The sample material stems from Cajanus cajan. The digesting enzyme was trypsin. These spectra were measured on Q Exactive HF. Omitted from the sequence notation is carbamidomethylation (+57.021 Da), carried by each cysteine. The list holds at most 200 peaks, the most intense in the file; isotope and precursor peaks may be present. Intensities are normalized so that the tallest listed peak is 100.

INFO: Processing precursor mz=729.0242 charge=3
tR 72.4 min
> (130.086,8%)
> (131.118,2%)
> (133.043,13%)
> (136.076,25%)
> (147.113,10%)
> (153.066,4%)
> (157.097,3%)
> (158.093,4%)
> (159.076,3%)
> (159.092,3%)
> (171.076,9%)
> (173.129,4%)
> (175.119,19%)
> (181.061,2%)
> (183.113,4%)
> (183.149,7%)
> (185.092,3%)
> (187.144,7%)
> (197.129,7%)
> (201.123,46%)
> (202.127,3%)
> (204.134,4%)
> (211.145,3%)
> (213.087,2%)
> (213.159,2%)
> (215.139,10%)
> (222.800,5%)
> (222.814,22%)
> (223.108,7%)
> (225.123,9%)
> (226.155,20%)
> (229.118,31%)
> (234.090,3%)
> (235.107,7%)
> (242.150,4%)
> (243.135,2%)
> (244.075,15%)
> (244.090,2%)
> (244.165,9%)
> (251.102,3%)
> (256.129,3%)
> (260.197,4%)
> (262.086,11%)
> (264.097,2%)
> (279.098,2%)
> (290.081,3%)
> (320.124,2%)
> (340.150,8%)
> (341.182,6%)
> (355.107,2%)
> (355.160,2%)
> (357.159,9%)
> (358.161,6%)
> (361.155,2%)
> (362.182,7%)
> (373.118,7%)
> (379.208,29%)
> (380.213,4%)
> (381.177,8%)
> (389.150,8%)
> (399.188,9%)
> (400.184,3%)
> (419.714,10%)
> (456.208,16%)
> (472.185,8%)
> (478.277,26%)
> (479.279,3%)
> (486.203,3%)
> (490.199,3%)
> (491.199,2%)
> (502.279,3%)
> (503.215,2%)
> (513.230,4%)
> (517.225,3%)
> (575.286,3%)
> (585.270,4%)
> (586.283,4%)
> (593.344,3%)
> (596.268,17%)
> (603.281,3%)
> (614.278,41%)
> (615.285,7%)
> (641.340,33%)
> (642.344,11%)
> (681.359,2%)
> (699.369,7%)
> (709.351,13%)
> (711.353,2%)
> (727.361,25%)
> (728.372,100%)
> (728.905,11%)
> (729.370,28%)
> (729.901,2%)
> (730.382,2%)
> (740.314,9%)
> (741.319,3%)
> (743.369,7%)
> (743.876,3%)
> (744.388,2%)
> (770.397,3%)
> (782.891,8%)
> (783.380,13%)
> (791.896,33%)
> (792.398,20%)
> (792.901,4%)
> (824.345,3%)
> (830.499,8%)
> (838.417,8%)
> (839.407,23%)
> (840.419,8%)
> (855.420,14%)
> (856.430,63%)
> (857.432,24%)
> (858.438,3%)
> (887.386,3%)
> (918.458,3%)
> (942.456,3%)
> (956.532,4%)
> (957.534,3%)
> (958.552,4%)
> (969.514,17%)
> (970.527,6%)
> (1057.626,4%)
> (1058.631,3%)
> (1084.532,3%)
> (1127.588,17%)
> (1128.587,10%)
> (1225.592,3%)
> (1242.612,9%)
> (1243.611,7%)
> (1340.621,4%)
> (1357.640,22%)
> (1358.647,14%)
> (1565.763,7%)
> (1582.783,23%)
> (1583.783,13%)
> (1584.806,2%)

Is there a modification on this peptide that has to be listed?
No.

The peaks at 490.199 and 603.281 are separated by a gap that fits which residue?
The residue matching the gap of 113.082 is leucine or isoleucine (L/I), residue mass 113.084.

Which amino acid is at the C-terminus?
The residue is arginine (R).

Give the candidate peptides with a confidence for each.
VECTIPKDDGTLQSYVGFR
Estimated confidence: 0.99

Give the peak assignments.
856.430 [y7] | 201.123 [a2] | 614.278 [int PKDDGT] | 641.340 [y5] | 791.896 [y14²⁺] | 229.118 [b2] | 379.208 [y3] | 478.277 [y4] | 136.076 [immonium Y] | 857.432 [y7 iso1] | 1582.783 [y14] | 839.407 [y7-NH3] | 1357.640 [y12] | 226.155 [int PK] | 792.398 [y14²⁺ iso1] | 175.119 [y1] | 1127.588 [y10] | 969.514 [y8] | 456.208 [int PKDD] | 244.075 [int CT-H2O] | 1358.647 [y12 iso1] | 1583.783 [y14 iso1] | 133.043 [immonium C(cam)] | 783.380 [y14-NH3²⁺] | 642.344 [y5 iso1] | 262.086 [int CT] | 215.139 [int TI] | 1128.587 [y10 iso1] | 419.714 [y7-H2O²⁺] | 1242.612 [y11] | 472.185 [b4-H2O] | 838.417 [y7-H2O] | 782.891 [y14-H2O²⁺] | 389.150 [b3] | 1243.611 [y11 iso1] | 197.129 [int TI-H2O] | 362.182 [y3-NH3] | 187.144 [int TI-CO] | 223.108 [int SY-CO] | 615.285 [int PKDDGT iso1] | 743.369 [y13²⁺] | 183.149 [int IP-CO] | 1565.763 [y14-NH3] | 341.182 [int PKD] | 513.230 [int PKDDG] | 380.213 [y3 iso1] | 1340.621 [y12-NH3] | 585.270 [b5-H2O] | 158.093 [y1-NH3] | 242.150 [int LQ] | 792.901 [y14²⁺ iso2] | 202.127 [a2 iso1] | 490.199 [b4] | 575.286 [a5] | 234.090 [int CT-CO] | 251.102 [int SY] | 290.081 [int EC] | 603.281 [b5] | 743.876 [y13²⁺ iso1] | 211.145 [int IP] | 479.279 [y4 iso1] | 157.097 [int VG] | 159.076 [int GT] | 1225.592 [y11-NH3] | 858.438 [y7 iso2] | 361.155 [a3]

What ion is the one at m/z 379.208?
m/z 379.208 is labelled y3, which refers to the last 3 residues (GFR), charge 1+.

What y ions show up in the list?
y1, y3, y4, y5, y7, y8, y10, y11, y12, y13 and y14.

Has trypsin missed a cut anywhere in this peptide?
1, after K7.

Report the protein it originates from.
Glutamate dehydrogenase (KK1_018373, A0A151T9S6), residues 44 to 62.